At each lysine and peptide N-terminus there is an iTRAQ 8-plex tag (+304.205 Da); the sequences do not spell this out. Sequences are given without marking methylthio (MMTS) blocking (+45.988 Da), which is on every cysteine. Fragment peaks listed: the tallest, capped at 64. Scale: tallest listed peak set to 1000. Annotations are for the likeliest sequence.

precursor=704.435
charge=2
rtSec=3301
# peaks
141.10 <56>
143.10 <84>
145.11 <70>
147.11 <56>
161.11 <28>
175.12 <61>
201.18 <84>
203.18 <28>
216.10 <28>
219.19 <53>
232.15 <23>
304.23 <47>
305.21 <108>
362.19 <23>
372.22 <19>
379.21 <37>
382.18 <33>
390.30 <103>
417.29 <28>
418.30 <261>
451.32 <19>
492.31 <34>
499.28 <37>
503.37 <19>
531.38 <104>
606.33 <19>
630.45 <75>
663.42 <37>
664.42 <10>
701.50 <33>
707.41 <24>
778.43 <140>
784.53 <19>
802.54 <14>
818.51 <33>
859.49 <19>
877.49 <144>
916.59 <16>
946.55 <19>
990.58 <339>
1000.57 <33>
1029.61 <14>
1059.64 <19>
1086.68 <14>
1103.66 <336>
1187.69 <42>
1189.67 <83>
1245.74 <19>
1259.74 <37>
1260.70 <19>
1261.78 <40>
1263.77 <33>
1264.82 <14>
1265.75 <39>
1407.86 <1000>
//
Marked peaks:
m/z 1407.86: p
m/z 990.58: y9
m/z 418.30: b1
m/z 877.49: y8
m/z 778.43: y7
m/z 531.38: b2
m/z 390.30: a1
m/z 630.45: b3
m/z 175.12: y1
m/z 379.21: y3
m/z 606.33: y5
m/z 784.53: b5-H2O
m/z 859.49: y8-H2O
m/z 916.59: b6
m/z 802.54: b5
Sequence: ILVATNLFGR (0.99)
Modified residues: only the fixed ones | Molecular formula: C58[13C]7H110N17[15N]O16 | Calculated monoisotopic mass: 1406.8552 Da | Cleavages seen: 7 of 9 | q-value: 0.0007 | Neutral mass: 1406.855 Da | Residues whose order the peaks leave open: A4-T5, F8-G9

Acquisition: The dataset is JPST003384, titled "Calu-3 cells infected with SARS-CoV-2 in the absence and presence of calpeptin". Material from Homo sapiens was analysed. Sample details: strain: Calu-3; material: cells. Peptides were generated by digestion with trypsin. What were the spectra measured on? TripleTOF 5600.